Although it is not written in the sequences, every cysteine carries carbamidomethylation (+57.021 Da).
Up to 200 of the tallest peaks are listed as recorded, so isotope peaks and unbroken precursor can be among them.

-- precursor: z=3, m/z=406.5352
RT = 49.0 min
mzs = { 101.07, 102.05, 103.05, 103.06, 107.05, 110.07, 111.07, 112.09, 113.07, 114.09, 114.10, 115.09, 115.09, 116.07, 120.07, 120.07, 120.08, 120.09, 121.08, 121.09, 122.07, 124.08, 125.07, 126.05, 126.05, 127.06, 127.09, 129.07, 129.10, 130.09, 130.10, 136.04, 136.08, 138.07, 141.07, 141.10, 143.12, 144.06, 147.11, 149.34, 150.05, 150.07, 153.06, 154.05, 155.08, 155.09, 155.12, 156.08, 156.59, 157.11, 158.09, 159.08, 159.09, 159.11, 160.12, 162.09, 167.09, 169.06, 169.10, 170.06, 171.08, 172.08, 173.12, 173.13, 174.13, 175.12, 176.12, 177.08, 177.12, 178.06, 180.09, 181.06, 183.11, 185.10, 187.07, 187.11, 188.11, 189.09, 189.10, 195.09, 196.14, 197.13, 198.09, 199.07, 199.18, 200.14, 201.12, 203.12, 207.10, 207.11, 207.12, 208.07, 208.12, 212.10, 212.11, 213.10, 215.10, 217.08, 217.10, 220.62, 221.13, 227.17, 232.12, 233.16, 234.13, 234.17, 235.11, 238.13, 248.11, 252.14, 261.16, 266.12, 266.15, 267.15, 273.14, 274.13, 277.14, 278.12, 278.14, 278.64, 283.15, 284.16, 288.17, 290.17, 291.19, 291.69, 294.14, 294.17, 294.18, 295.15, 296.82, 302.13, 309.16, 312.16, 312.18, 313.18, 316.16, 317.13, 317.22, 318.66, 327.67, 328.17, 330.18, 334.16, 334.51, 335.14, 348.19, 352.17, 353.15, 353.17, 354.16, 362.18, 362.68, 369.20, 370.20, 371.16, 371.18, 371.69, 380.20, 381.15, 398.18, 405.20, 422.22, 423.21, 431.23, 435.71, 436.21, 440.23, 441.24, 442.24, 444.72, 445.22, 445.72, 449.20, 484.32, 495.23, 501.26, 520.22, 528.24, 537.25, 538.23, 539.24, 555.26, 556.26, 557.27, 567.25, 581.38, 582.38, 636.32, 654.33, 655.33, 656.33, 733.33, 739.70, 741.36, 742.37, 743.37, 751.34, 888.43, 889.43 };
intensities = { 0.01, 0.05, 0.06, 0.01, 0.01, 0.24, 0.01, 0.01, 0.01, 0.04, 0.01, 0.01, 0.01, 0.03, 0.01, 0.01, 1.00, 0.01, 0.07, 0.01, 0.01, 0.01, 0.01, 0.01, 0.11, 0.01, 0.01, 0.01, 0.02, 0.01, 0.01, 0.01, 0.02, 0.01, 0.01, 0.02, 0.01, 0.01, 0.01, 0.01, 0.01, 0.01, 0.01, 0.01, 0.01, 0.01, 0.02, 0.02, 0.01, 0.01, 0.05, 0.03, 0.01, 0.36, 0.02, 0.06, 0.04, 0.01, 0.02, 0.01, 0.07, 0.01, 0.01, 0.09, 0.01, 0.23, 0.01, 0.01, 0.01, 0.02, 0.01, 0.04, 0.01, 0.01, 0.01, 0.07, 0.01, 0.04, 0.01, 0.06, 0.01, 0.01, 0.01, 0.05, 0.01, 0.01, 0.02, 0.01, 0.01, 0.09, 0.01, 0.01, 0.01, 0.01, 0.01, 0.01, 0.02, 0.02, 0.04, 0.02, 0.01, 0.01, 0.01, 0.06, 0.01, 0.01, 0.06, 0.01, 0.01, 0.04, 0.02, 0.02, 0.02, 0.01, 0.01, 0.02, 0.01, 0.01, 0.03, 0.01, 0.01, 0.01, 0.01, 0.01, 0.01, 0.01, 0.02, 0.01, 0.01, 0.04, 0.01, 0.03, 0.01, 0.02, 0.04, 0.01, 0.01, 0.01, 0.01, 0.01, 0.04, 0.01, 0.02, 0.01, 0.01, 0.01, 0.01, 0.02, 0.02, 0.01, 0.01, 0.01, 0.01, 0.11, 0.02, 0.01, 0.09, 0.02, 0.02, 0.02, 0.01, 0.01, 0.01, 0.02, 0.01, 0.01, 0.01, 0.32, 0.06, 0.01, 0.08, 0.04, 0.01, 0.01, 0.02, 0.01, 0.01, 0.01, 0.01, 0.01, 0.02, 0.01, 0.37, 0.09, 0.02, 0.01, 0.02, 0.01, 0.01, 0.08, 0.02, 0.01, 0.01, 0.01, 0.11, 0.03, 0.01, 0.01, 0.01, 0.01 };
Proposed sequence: ESLFSVDAGHR - 0.99
Molecular formula: C52H80N16O18; Theoretical neutral mass: 1216.5836 Da; Species: Brugia malayi
Identified fragments: 101.07 [internal-AG-CO], 102.05 [a1+], 103.06 [a1+ isotope], 110.07 [Imm-H], 111.07 [Imm-H isotope], 112.09 [Imm-R-NH3], 120.08 [Imm-F], 121.08 [Imm-F isotope], 129.07 [internal-AG], 156.59 [y2++], 157.11 [y1-H2O+], 158.09 [y1-NH3+], 159.08 [internal-DA-CO], 159.11 [internal-SV-CO], 160.12 [internal-SV-CO isotope], 167.09 [internal-GH-CO], 169.10 [internal-SV-H2O], 173.13 [internal-SL-CO], 174.13 [internal-SL-CO isotope], 175.12 [y1+], 176.12 [y1+ isotope], 183.11 [internal-SL-H2O], 185.10 [y3++], 187.07 [internal-DA], 187.11 [internal-SV], 188.11 [internal-SV isotope], 189.09 [a2+], 195.09 [internal-GH], 199.07 [b2-H2O+], 201.12 [internal-SL], 207.11 [internal-FS-CO], 208.12 [internal-FS-CO isotope], 215.10 [internal-VD], 217.08 [b2+], 217.10 [internal-FS-H2O], 220.62 [y4++], 233.16 [internal-LF-CO], 234.17 [internal-LF-CO isotope], 235.11 [internal-FS], 261.16 [internal-LF], 266.12 [internal-AGH], 278.14 [y5++], 278.64 [y5++ isotope], 294.17 [y2-H2O+], 295.15 [y2-NH3+], 296.82 [y8+++], 302.13 [internal-SVD], 312.16 [b3-H2O+], 312.18 [y2+], 313.18 [y2+ isotope], 318.66 [y6-H2O++], 327.67 [y6++], 328.17 [y6++ isotope], 330.18 [internal-SLF-H2O], 334.51 [y9+++], 348.19 [internal-SLF], 352.17 [y3-NH3+], 353.17 [y3-NH3+ isotope], 362.18 [y7-H2O++], 362.68 [y7-H2O++ isotope], 369.20 [y3+], 370.20 [y3+ isotope], 371.18 [y7++], 371.69 [y7++ isotope], 381.15 [internal-DAGH], 422.22 [y4-H2O+], 423.21 [y4-NH3+], 435.71 [y8-H2O++], 436.21 [y8-H2O++ isotope], 440.23 [y4+], 441.24 [y4+ isotope], 442.24 [y4+ 2nd isotope], 444.72 [y8++], 445.22 [y8++ isotope], 445.72 [y8++ 2nd isotope], 449.20 [internal-FSVD], 501.26 [y9++], 537.25 [y5-H2O+], 538.23 [y5-NH3+], 539.24 [y5-NH3+ isotope], 555.26 [y5+], 556.26 [y5+ isotope], 557.27 [y5+ 2nd isotope], 636.32 [y6-H2O+], 654.33 [y6+], 655.33 [y6+ isotope], 656.33 [y6+ 2nd isotope], 741.36 [y7+], 742.37 [y7+ isotope], 743.37 [y7+ 2nd isotope], 888.43 [y8+], 889.43 [y8+ isotope]

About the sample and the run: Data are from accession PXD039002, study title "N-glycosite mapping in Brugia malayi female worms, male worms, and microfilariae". This sample is of Brugia malayi origin. Proteolysis was carried out with trypsin. The instrument was Q Exactive, and the fragmentation method was HCD.